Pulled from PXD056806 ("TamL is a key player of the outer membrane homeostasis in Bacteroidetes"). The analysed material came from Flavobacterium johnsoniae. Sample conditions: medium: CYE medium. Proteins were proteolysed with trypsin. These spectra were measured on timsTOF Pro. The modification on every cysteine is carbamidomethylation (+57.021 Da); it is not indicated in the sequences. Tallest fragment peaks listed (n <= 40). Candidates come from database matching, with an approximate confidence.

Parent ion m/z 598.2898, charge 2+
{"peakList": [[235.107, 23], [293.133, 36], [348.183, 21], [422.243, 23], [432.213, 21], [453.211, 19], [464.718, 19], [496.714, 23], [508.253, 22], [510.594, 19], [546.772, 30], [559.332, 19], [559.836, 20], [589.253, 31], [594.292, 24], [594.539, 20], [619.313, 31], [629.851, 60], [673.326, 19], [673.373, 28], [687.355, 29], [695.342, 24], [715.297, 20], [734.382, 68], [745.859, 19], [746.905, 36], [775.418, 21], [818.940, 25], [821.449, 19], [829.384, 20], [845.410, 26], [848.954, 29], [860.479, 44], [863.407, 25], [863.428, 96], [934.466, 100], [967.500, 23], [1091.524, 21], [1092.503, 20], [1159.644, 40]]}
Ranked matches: {"NFAEWSLSNK": "90%"}
Molecular formula: C54H78N14O17
Calculated mass: 1194.5669 Da
Precursor mass error: -1.6 ppm
Backbone bonds with an ion: 4 of 9
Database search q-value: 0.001
Interpreted peaks:
348.183  y3 +SNK
734.382  y6 +WSL
863.428  y7 +E
432.213  y7++
934.466  y8 +A
845.410  y7-H2O